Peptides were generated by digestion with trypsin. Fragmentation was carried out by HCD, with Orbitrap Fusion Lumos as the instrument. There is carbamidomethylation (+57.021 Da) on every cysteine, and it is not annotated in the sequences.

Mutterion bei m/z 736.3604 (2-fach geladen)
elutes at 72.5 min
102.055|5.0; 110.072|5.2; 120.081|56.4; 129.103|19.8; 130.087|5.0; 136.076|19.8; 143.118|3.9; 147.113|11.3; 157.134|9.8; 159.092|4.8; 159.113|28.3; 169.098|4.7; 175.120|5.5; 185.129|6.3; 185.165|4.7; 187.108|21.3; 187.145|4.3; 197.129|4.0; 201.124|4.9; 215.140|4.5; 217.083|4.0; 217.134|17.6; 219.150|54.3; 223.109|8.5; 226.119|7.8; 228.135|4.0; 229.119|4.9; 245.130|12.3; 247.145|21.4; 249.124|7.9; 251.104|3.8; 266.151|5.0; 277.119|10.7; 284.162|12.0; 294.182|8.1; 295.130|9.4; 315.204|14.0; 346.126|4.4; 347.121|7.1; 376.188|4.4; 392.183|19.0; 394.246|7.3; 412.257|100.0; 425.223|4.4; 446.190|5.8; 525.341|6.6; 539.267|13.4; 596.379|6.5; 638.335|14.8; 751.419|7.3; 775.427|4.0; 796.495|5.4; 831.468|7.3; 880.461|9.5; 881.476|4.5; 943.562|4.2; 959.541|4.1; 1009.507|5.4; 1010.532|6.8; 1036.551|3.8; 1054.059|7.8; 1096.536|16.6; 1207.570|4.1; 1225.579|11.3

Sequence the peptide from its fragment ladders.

Precursor (2+) at m/z 736.3604: neutral mass 1470.706 Da.

y series from the C-terminal end, starting value H2O + H+ (19.018):
y1 147.113: +128.095 = K
y2 294.182: +147.069 = F
y3 425.223: +131.041 = M
y4 539.267: +114.044 = N
y5 638.335: +99.068 = V
y6 751.419: +113.084 = L/I
y7 880.461: +129.042 = E
y8 1009.507: +129.046 = E
y9 1096.536: +87.029 = S
y10 1225.579: +129.043 = E
End of the y ladder to MH+: 246.13 = tentatively F + V, order unknown

The b ions, taken from the N-terminus, build up from a proton (1.007):
b2 247.145: +246.138 = tentatively F + V, order unknown
b3 376.188: +129.043 = E

What the steps support is (246.138 Da)ESEELVNMFK; they leave the rest open. Mass does not tell L from I, so L stands for either.

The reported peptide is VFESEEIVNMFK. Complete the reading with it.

- VF: calculated 246.137, observed 246.138
Total: 1470.706 Da calculated, 1470.706 Da from the precursor.

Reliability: 99%
Assigned peaks: 147.11 is y1; 294.18 is y2; 425.22 is y3; 539.27 is y4; 638.34 is y5; 751.42 is y6; 880.46 is y7; 1009.51 is y8; 1096.54 is y9; 1225.58 is y10; 247.15 is b2; 376.19 is b3; 129.10 is y1-H2O; 130.09 is y1-NH3; 1207.57 is y10-H2O; 219.15 is a2; 346.13 is ESE internal; 102.06 is imm. E; 120.08 is imm. F
Likely co-fragmented peptide: VSGSDVTLNFDKFSIALPPAK (3+, m/z 736.06): 187.11 is b2; 315.20 is y3; 412.26 is y4; 446.19 is b5; 525.34 is y5; 596.38 is y6; 796.50 is y8; 943.56 is y9